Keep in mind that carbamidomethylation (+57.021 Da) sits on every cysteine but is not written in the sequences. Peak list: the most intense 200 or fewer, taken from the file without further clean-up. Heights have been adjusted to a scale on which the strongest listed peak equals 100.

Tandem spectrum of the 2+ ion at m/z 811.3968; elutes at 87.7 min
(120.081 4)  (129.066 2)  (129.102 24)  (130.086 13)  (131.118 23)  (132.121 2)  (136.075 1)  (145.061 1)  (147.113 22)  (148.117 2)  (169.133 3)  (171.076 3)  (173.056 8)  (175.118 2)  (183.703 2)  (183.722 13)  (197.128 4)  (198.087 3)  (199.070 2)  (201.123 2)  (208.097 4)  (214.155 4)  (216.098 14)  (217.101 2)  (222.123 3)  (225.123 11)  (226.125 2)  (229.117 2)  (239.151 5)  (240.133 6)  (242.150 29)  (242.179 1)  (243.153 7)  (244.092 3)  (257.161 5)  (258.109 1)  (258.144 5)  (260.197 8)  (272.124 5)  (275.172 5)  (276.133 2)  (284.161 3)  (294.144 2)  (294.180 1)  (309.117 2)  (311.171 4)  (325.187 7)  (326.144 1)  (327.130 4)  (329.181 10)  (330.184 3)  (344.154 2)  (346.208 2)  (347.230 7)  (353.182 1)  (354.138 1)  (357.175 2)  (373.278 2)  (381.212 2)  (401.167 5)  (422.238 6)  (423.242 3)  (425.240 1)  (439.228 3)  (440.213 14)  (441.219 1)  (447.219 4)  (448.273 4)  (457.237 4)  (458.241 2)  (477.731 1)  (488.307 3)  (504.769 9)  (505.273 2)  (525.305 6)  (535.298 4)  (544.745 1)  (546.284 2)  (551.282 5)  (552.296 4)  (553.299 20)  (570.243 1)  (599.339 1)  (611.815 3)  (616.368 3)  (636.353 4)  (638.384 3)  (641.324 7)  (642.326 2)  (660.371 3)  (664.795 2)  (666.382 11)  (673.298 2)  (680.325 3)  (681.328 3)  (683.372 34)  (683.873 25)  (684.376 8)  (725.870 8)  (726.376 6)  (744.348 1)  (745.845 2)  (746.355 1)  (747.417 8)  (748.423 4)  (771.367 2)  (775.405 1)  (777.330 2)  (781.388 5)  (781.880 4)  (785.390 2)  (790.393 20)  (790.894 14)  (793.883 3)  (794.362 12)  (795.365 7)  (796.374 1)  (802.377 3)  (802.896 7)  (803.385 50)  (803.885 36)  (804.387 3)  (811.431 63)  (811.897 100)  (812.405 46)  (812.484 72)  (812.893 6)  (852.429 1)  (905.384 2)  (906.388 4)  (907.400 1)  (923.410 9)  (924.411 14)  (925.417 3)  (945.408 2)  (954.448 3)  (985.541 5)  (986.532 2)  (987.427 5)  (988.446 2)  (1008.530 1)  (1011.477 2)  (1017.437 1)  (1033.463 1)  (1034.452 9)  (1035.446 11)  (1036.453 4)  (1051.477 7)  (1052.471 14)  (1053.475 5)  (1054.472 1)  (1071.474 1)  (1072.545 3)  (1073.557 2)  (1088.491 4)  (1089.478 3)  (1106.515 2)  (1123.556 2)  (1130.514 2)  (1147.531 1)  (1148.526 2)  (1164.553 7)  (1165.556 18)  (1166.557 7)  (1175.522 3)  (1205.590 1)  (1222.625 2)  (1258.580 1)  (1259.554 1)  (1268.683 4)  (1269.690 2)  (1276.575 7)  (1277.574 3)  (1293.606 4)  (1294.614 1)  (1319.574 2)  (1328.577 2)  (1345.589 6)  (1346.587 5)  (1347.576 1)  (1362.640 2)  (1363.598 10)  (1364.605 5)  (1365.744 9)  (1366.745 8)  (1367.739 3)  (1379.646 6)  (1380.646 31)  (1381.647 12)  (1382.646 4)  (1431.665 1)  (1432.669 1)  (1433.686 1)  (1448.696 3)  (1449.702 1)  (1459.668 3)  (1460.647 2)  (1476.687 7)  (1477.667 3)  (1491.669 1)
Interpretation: LQSQLQENEEFQK via the M+1 peak
Posterior probability: 0.90
Modifications: none; Chemical formula: C69H109N19O26; Monoisotopic mass: 1619.7791 Da; Matched intensity: 31%; Bond coverage: 11 of 12; Stretches of unproven order: L1-Q2
Labelled peaks: 120.08 = imm(F), 129.10 = y1-H2O, 130.09 = y1-NH3, 147.11 = y1, 148.12 = y1 iso1, 214.16 = a2, 225.12 = b2-NH3, 226.13 = b2-NH3 iso1, 242.15 = b2, 243.15 = b2 iso1, 257.16 = y2-H2O, 258.14 = y2-NH3, 275.17 = y2, 311.17 = b3-H2O, 326.14 = internal-QSQ-H2O, 329.18 = b3, 330.18 = b3 iso1, 344.15 = internal-QSQ, 422.24 = y3, 423.24 = y3 iso1, 439.23 = b4-H2O, 440.21 = b4-NH3, 441.22 = b4-NH3 iso1, 457.24 = b4, 458.24 = b4 iso1, 551.28 = y4, 553.30 = b5-NH3, 680.33 = y5, 681.33 = y5 iso1, 745.85 = y12-NH3++, 777.33 = y6-NH3, 794.36 = y6, 795.37 = y6 iso1, 796.37 = y6 iso2, 802.38 = precursor-NH3++, 906.39 = y7-NH3, 923.41 = y7, 924.41 = y7 iso1, 925.42 = y7 iso2, 1033.46 = y8-H2O, 1034.45 = y8-NH3, 1035.45 = y8-NH3 iso1, 1036.45 = y8-NH3 iso2, 1051.48 = y8, 1052.47 = y8 iso1, 1053.48 = y8 iso2, 1054.47 = y8 iso3, 1147.53 = y9-NH3, 1148.53 = y9-NH3 iso1, 1164.55 = y9, 1165.56 = y9 iso1, 1166.56 = y9 iso2, 1379.65 = y11, 1380.65 = y11 iso1, 1381.65 = y11 iso2, 1382.65 = y11 iso3

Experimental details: The sample originates from Homo sapiens. Recorded for this sample: material: high-grade serous ovarian tumour tissue; clinical group: high-grade serous ovarian cancer. Protein digestion was performed with trypsin. Ion dissociation was performed by HCD.